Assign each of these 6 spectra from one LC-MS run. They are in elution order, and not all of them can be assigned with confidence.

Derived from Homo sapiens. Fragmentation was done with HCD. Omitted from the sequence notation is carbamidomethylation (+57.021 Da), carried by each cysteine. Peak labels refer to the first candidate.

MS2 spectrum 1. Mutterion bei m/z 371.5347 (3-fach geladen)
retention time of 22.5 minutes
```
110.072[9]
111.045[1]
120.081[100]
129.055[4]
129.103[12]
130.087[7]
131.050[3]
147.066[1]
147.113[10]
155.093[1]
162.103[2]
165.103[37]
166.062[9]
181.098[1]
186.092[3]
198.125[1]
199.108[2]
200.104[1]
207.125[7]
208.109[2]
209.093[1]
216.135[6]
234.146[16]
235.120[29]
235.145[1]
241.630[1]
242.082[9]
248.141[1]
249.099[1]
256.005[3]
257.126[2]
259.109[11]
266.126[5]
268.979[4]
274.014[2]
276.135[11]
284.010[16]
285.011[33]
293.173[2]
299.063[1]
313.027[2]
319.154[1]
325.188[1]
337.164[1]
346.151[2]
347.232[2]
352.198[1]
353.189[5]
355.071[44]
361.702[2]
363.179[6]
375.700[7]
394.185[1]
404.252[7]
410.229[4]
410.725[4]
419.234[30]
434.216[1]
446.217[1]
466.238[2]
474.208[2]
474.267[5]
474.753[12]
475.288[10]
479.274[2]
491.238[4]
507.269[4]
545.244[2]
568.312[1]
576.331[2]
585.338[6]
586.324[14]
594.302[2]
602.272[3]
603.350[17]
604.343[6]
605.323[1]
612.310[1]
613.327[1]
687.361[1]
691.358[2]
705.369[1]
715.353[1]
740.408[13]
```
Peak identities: y1 (147.11), y2 (234.15), y3 (347.23), y4 (404.25), y5 (475.29), y6 (603.35), y7 (740.41), y8++ (419.23), b2 (276.14), y1-H2O (129.10), y1-NH3 (130.09), y2-H2O (216.14), y6-H2O (585.34), y6-NH3 (586.32), y6-H2O++ (293.17), y7-H2O++ (361.70), y8-H2O++ (410.23), y8-NH3++ (410.73), y9-NH3++ (474.75), b2-NH3 (259.11), a2 (248.14), internal-QA (200.10), internal-PH-CO (207.13), internal-PH (235.12), internal-QAG (257.13), internal-HQ (266.13), internal-HQA (337.16), internal-QPH (363.18), internal-HQAG (394.19), internal-PHQA (434.22), internal-QPHQ (491.24), H immonium (110.07), F immonium (120.08)
Interpretation: FQPHQAGLSK, 99%

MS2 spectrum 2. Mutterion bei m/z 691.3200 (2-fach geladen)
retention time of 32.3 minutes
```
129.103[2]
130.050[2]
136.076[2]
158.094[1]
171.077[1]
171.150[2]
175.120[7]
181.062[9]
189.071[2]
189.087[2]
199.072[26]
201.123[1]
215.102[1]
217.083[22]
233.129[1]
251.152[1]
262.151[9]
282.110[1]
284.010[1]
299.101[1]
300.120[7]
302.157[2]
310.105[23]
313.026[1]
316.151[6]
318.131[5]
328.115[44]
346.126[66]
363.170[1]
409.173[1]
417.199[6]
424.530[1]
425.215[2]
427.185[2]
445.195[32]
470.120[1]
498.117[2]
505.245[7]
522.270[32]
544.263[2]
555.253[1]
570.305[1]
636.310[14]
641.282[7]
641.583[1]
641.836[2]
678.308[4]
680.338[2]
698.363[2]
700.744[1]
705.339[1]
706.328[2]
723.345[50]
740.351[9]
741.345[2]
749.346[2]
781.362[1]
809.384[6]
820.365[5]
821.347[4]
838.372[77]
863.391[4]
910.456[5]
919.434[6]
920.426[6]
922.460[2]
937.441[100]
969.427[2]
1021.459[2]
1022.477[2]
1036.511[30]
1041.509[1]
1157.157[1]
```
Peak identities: y1 (175.12), y2 (262.15), y3 (425.22), y4 (522.27), y5 (636.31), y6 (723.35), y7 (838.37), y8 (937.44), y9 (1036.51), b1 (130.05), b2 (217.08), b3 (346.13), b4 (445.20), b5 (544.26), y1-NH3 (158.09), y4-NH3 (505.25), y6-H2O (705.34), y7-H2O (820.37), y7-NH3 (821.35), y8-H2O (919.43), b2-H2O (199.07), b3-H2O (328.12), b4-H2O (427.19), b6-H2O (641.28), a2 (189.09), a3 (318.13), a4 (417.20), internal-VD (215.10), internal-SEV (316.15), Y immonium (136.08)
Interpretation: (+42.01)-SSEVVDSNPYSR, 99%

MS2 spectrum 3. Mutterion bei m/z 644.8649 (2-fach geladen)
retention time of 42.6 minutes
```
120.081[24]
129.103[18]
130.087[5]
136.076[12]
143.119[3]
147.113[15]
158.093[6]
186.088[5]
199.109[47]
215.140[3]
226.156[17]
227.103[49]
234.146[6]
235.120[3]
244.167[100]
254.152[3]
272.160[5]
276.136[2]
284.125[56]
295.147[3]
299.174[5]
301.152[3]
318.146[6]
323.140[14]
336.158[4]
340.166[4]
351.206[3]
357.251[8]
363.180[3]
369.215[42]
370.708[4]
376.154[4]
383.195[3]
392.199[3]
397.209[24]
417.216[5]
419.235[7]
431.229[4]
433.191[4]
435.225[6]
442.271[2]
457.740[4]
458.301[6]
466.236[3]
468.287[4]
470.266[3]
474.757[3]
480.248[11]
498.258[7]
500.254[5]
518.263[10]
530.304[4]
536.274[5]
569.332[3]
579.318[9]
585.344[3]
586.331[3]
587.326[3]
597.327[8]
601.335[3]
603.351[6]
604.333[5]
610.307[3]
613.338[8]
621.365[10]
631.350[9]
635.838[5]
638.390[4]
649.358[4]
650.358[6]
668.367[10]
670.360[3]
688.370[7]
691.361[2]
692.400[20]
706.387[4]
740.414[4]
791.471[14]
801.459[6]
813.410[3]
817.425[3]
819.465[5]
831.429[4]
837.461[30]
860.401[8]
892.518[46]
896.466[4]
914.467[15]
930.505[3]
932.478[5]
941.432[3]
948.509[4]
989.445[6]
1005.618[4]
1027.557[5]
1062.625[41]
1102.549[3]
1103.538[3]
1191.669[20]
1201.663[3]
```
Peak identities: y1 (147.11), y2 (244.17), y3 (357.25), y4 (458.30), y5 (621.37), y6 (692.40), y7 (791.47), y8 (892.52), y10 (1062.63), y11 (1191.67), b2 (227.10), b3 (284.13), b4 (397.21), b5 (498.26), b6 (597.33), b7 (668.37), b8 (831.43), b9 (932.48), y1-H2O (129.10), y1-NH3 (130.09), y2-H2O (226.16), y5-H2O (603.35), y5-NH3 (604.33), b5-H2O (480.25), b6-H2O (579.32), b7-H2O (650.36), b8-H2O (813.41), b9-H2O (914.47), b10-H2O (1027.56), a2 (199.11), a4 (369.22), a5 (470.27), a6 (569.33), internal-IT (215.14), internal-GIT-H2O (254.15), internal-GIT (272.16), internal-AYT-H2O (318.15), internal-AYT (336.16), internal-TVAY (435.23), Y immonium (136.08)
Interpretation: PEGITVAYTIPK, 99%

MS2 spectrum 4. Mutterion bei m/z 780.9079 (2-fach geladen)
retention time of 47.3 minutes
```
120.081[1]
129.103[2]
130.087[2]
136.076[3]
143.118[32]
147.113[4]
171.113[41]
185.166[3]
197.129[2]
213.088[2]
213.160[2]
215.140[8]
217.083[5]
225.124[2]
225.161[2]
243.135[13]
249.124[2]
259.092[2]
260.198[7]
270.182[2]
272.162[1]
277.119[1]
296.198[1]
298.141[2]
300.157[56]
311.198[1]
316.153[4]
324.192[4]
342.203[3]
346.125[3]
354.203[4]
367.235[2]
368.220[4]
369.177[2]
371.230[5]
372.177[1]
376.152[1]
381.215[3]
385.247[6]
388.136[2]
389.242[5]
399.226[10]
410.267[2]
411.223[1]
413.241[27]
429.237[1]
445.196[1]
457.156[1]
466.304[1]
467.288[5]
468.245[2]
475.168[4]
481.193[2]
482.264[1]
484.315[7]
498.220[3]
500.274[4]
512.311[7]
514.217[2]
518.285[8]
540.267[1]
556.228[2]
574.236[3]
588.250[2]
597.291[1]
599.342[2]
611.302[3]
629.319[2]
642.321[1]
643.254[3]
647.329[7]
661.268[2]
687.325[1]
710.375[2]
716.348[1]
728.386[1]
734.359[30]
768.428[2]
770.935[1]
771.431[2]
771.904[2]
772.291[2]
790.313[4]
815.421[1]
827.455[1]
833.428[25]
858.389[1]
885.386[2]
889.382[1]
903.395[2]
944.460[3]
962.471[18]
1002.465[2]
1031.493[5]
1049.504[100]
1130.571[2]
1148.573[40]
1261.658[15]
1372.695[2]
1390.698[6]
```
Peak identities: y1 (147.11), y2 (260.20), y3 (389.24), y4 (518.29), y5 (647.33), y6 (734.36), y7 (833.43), y8 (962.47), y9 (1049.50), y10 (1148.57), y11 (1261.66), y12 (1390.70), b2 (171.11), b3 (300.16), b4 (413.24), b5 (512.31), b6 (599.34), b7 (728.39), b8 (827.46), y1-H2O (129.10), y1-NH3 (130.09), y3-H2O (371.23), y4-H2O (500.27), y5-H2O (629.32), y6-H2O (716.35), y7-H2O (815.42), y8-H2O (944.46), y9-H2O (1031.49), y10-H2O (1130.57), y12-H2O (1372.70), b7-H2O (710.38), a2 (143.12), a3 (272.16), a4 (385.25), a5 (484.32), precursor-H2O++ (771.90), internal-LV-CO (185.17), internal-LV (213.16), internal-IE-CO (215.14), internal-SE (217.08), internal-IE-H2O (225.12), internal-IE (243.14), internal-EE (259.09), internal-VSE-H2O (298.14), internal-VSE (316.15), internal-ELV-H2O (324.19), internal-ELV (342.20), internal-SEE (346.13), internal-EEL (372.18), internal-EEE (388.14), internal-ELVS (429.24), internal-EVSE (445.20), internal-SEEE (475.17)
Interpretation: GIELVSEVSEEELK, 99%

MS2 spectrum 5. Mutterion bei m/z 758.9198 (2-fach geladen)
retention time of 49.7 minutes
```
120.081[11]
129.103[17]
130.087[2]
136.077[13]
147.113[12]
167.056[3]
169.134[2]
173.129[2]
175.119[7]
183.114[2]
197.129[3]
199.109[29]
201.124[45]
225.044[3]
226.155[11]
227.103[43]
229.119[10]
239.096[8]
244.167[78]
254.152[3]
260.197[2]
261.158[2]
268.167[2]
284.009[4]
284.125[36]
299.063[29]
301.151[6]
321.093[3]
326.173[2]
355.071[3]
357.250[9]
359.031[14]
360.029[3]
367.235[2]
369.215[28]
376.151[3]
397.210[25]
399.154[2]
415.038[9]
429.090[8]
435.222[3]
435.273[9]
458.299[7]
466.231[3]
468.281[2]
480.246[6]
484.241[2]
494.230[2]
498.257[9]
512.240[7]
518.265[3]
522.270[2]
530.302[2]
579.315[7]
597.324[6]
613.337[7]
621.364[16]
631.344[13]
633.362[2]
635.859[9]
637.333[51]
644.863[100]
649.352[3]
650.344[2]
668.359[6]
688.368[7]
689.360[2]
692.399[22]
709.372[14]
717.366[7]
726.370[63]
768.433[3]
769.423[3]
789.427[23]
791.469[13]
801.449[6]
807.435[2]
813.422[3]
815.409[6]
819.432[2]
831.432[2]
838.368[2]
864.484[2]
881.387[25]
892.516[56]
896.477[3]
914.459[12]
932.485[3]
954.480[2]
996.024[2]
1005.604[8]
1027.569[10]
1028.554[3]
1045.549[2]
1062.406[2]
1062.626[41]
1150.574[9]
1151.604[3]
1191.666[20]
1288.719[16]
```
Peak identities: y1 (147.11), y2 (244.17), y3 (357.25), y4 (458.30), y5 (621.36), y6 (692.40), y7 (791.47), y8 (892.52), y9 (1005.60), y10 (1062.63), y11 (1191.67), y12 (1288.72), y12++ (644.86), b2 (229.12), b3 (326.17), b5 (512.24), b7 (726.37), b9 (896.48), y1-H2O (129.10), y1-NH3 (130.09), y2-H2O (226.16), y12-H2O++ (635.86), b5-H2O (494.23), b8-H2O (807.44), a2 (201.12), a5 (484.24), internal-PE-CO (199.11), internal-PE (227.10), internal-PEG (284.13), internal-LPEG (397.21), internal-PEGIT (498.26), internal-PEGITV (597.32), Y immonium (136.08)
Interpretation: DLPEGITVAYTIPK, 99%

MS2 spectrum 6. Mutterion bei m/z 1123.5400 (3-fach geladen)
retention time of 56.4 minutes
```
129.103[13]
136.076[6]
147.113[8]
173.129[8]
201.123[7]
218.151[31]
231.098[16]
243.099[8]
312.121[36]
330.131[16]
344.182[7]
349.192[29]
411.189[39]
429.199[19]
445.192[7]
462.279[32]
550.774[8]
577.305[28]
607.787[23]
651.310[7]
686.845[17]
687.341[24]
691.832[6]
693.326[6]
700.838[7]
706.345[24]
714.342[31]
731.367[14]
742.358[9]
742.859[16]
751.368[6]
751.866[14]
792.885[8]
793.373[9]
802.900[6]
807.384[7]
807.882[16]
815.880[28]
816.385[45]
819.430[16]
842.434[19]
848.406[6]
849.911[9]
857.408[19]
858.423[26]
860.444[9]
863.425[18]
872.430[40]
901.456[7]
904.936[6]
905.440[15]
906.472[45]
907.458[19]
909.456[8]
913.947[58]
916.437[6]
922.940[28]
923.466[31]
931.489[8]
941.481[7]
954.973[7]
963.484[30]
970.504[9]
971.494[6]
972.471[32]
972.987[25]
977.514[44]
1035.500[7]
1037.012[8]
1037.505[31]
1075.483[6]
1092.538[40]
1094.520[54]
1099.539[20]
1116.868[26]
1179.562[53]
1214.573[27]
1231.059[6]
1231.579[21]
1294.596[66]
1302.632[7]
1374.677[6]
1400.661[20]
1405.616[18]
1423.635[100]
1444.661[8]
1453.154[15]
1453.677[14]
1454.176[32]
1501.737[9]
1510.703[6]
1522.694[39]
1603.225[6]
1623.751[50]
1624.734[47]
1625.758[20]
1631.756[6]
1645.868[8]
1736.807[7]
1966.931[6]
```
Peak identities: y1 (147.11), y2 (218.15), y3 (349.19), y4 (462.28), y5 (577.31), y6 (706.35), y7 (819.43), y8 (906.47), y9 (1035.50), y10 (1092.54), y11 (1179.56), y12 (1294.60), y13 (1423.64), y14 (1522.69), y15 (1623.75), y16 (1736.81), y18 (1966.93), b26++ (1454.18), b27++ (1510.70), y1-H2O (129.10), y2-NH3 (201.12), y10-NH3 (1075.48), y13-H2O (1405.62), b27-H2O++ (1501.74), b29-NH3++ (1603.23), internal-TEL (344.18), internal-TVED (445.19), Y immonium (136.08)
Interpretation: (+42.01)-AYTIPKKQEDSVTELTVEDSGESLEDLMAK, 70%; AYTIPK(+42.01)KQEDSVTELTVEDSGESLEDLMAK, 10%; AYTIPKK(+42.01)QEDSVTELTVEDSGESLEDLMAK, 10%